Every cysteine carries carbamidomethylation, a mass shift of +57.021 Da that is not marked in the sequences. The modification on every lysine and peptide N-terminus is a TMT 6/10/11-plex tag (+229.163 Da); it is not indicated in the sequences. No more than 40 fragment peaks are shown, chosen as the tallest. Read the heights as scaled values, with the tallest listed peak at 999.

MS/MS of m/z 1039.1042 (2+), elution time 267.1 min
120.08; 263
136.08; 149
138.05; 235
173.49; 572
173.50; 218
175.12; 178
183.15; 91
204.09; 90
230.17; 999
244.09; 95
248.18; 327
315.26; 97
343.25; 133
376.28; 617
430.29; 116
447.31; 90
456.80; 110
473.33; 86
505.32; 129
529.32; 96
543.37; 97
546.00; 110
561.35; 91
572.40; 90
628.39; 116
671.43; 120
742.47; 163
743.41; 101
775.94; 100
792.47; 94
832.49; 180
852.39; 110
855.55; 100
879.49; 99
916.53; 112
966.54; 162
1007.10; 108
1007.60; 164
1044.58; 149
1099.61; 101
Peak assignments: 376.28 is y1+ +K, 430.29 is b2+ +SL, 543.37 is b3+ +L, 671.43 is b4+ +Q, 742.47 is b5+ +A, 855.55 is b6+ +I, 572.40 is y3-CH4SO+, 1007.10 is precursor-CH4SO++, 230.17 is whole tag, 1007.60 is precursor-CH4SO++ 13C
Likeliest peptide: SLLQAILQTEDM(ox)LK
Confidence in the match: very likely, 90%
Close rivals: none
Chemical formula: C86[13C]8H163N19[15N]2O28S | Calculated monoisotopic mass: 2076.1906 Da | Precursor mass error: +1.6 ppm | Cleavages seen: 6 of 13 | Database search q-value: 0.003 | Precursor neutral mass: 2076.194 Da

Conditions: Sample organism: Sus scrofa domesticus. Experimental condition: strain: Large White; material: myocardial tissue. Protein cleavage by trypsin. Measured on Orbitrap Fusion (HCD).